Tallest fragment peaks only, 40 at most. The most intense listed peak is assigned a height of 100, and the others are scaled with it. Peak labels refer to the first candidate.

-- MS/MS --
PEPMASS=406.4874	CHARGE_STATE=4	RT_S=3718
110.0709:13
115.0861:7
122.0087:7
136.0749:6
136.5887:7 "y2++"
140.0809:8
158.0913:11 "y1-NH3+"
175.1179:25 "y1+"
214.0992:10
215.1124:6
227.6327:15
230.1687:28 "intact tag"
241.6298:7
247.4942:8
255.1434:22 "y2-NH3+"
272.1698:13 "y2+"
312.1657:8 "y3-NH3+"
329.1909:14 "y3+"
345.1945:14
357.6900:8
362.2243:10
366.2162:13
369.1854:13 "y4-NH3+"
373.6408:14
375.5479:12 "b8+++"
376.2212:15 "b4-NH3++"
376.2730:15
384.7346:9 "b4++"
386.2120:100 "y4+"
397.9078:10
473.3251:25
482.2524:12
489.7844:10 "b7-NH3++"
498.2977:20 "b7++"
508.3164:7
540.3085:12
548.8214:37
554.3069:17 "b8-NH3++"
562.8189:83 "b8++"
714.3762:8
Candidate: [TMT6plex]-RRPEIGGELGGPR (near certain, 99%)
Modified residues: a TMT 6/10/11-plex tag on the N-terminus
Calculated monoisotopic mass: 1621.9215 Da
Explained intensity: 60%
Backbone bonds with an ion: 7 of 12

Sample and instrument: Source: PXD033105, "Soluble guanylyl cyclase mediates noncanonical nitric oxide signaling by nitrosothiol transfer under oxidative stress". Organisms in this study: Mus musculus and Rattus norvegicus. The protease used was trypsin. What were the spectra measured on? Q Exactive HF.